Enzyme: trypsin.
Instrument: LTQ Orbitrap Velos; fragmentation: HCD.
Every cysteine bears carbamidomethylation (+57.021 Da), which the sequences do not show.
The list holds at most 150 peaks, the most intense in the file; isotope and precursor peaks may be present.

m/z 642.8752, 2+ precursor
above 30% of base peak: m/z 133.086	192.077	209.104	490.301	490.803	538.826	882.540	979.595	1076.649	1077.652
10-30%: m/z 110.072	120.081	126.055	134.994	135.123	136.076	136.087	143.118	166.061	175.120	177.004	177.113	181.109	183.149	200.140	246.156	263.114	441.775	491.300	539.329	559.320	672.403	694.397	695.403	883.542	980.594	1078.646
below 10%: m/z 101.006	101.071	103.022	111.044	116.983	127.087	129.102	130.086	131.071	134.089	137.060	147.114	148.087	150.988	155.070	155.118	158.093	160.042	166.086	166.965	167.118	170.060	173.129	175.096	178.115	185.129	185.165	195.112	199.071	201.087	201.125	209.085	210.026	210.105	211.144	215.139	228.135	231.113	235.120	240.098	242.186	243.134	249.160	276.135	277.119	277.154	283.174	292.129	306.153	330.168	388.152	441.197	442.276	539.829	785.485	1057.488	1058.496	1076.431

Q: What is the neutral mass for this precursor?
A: First m/z − 1.00728, then × 2: 1283.736 Da.

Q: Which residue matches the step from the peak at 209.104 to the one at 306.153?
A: A gap of 97.049 fits proline (P), residue mass 97.053.

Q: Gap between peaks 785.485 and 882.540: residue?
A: Subtraction gives 97.055, which matches the residue mass of proline (P) (97.053).

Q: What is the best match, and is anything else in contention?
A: {"AHPPPLLLAEAR": "99%"}

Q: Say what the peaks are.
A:
ion	m/z
Imm-H	110.072
y1-NH3	158.093
internal PP-CO	167.118
y1	175.120
a2	181.109
internal PL-CO	183.149
internal LA	185.129
internal PP	195.112
internal AE	201.087
b2	209.104
b2 13C	210.105
internal PL	211.144
internal HP	235.120
y2	246.156
b3	306.153
y8^2	441.775
y8^2 13C	442.276
y9^2	490.301
y9^2 13C	490.803
y9^2 13C2	491.300
y10^2	538.826
y10^2 13C	539.329
y10^2 13C2	539.829
y5	559.320
y6	672.403
y7	785.485
y8	882.540
y8 13C	883.542
y9	979.595
y9 13C	980.594
y10	1076.649
y10 13C	1077.652
y10 13C2	1078.646

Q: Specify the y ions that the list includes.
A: y1, y2, y5, y6, y7, y8, y9 and y10.

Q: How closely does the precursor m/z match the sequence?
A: Error +0.7 ppm vs. calculated m/z 642.8748.

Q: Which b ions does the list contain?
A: b2 and b3.

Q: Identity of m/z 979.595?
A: That peak, m/z 979.595, is y9: the last 9 residues (PPLLLAEAR), charge 1+.